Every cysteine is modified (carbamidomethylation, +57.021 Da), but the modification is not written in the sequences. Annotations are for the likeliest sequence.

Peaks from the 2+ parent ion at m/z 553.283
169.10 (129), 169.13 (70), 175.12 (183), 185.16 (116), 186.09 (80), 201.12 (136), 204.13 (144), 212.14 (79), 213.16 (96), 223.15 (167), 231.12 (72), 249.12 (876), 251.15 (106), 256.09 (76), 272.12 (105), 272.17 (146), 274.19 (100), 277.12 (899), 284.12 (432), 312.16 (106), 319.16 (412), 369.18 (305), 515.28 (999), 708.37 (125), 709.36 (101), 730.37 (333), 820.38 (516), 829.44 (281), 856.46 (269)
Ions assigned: 515.28 is y5, 277.12 is b2, 249.12 is a2, 319.16 is y3, 730.37 is y7, 369.18 is int(PVDG), 829.44 is y8, 204.13 is y2, 312.16 is int(PVD), 272.12 is int(VDG)
Rank 1: FEVSQPVDGK (90%)
Mods: none; Chemical formula: C49H76N12O17; Theoretical neutral mass: 1104.5451 Da; Matched intensity: 60%; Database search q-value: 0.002; Order not shown by the fragments: F1-E2, S4-Q5, P6-V7, G9-K10

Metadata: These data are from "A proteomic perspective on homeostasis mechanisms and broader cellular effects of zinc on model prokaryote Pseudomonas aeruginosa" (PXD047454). The origin of the sample is Pseudomonas aeruginosa PAO1. Sample details: material: cells; medium: M9 minimal medium; time: 16 h (mid-log phase). The peptides result from digestion with trypsin. The spectra were recorded on Q Exactive.